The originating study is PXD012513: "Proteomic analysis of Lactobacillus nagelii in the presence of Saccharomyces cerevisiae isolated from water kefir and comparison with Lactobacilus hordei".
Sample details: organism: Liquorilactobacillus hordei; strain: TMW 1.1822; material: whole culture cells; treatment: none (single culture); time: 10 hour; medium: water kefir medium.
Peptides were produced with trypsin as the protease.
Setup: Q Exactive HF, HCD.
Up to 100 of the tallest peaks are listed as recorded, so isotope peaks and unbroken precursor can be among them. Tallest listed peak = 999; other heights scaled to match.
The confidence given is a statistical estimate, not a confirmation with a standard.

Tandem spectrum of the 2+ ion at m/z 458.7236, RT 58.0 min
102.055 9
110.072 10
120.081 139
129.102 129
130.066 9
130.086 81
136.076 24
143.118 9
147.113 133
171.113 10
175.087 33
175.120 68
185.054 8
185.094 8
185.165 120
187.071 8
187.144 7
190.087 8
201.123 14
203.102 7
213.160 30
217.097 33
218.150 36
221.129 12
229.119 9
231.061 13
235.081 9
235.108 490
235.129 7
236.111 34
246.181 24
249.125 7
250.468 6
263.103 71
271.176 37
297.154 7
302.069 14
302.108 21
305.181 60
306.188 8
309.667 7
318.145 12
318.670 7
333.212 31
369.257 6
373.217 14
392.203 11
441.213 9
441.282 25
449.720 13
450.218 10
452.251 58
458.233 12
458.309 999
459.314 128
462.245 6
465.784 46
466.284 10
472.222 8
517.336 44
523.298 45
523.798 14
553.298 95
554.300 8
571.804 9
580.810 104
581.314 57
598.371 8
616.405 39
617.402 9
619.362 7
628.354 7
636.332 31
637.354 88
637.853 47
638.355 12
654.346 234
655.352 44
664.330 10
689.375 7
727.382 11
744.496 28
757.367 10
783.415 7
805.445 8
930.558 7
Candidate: DFTTFSAK
Probability: 99%
Modifications: none
Calculated monoisotopic mass: 915.4338 Da
Share of listed intensity explained: 42%
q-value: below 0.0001
Protein: Probable multidrug resistance protein NorM (BSQ49_03520, A0A3S6QN12)
Residues: 224-231
Organism: Liquorilactobacillus hordei
Neutral mass: 915.433 Da
Fragment ions:
- y(1), 147.113
- y(2), 218.150
- y(3), 305.181
- y(4), 452.251
- y(5), 553.298
- y(6), 654.346
- b(2), 263.103
- y(1)-H2O, 129.102
- y(1)-NH3, 130.086
- y(2)-NH3, 201.123
- y(6)-H2O, 636.332
- y(6)-H2O++, 318.670
- y(7)-H2O++, 392.203
- a(2), 235.108
- parent-H2O++, 449.720
- int TT-H2O, 185.094
- int TT, 203.102
- int FT-CO, 221.129
- int FT, 249.125
- immonium F, 120.081
- a(2) isotope, 236.111
- y(3) isotope, 306.188
- parent-H2O++ isotope, 450.218
- y(5) isotope, 554.300
- y(6) isotope, 655.352